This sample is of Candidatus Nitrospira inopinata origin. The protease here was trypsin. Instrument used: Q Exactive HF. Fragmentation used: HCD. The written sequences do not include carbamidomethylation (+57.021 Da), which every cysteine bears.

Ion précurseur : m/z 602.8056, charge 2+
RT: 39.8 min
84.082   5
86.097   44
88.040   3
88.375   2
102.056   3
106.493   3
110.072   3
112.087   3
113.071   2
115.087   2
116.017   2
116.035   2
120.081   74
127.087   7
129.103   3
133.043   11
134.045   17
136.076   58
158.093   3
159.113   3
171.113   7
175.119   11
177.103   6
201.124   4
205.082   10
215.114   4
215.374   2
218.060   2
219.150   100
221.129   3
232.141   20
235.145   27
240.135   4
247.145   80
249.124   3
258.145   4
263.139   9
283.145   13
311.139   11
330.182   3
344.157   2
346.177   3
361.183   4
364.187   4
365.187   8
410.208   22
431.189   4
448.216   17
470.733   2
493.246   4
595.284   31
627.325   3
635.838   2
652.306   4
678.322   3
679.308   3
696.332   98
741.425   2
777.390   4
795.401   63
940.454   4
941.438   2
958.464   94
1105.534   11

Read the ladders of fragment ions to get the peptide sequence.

Precursor neutral mass is 1203.597 Da (m/z 602.8056, charge state 2+).

Beginning at water plus a proton (19.018), read the y ions from the C-terminus:
y1 175.119: +156.101 = R
y2 232.141: +57.022 = G
y3 361.183: +129.042 = E
y4 448.216: +87.033 = S
y5 595.284: +147.068 = F
y6 696.332: +101.048 = T
y7 795.401: +99.069 = V
y8 958.464: +163.063 = Y
y9 1105.534: +147.070 = F
From the final y ion to the whole peptide (MH+): 99.07 = V

b series, N-terminal end first, starting from the mass of a proton (1.007):
b2 247.145: +246.138 = a gap that may be F + V (this step gives no order)
b3 410.208: +163.063 = Y

Record: peptide VFYVTFSEGR, matched; mass 1203.592 Da, calculated.

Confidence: secure
Assigned peaks:
ion	m/z
imm. E	102.056
imm. R-NH3	112.087
imm. F	120.081
imm. Y	136.076
y1-NH3	158.093
y1	175.119
VT internal	201.124
y2-NH3	215.114
a2	219.150
TF-CO internal	221.129
y2	232.141
YV-CO internal	235.145
b2	247.145
TF internal	249.124
YV internal	263.139
FY-CO internal	283.145
FY internal	311.139
y3-NH3	344.157
YVT-H2O internal	346.177
y3	361.183
YVT internal	364.187
b3	410.208
y4-NH3	431.189
y4	448.216
y8-H2O^2	470.733
y5	595.284
y6-H2O	678.322
y6-NH3	679.308
y6	696.332
y7-H2O	777.390
y7	795.401
y8-H2O	940.454
y8-NH3	941.438
y8	958.464
y9	1105.534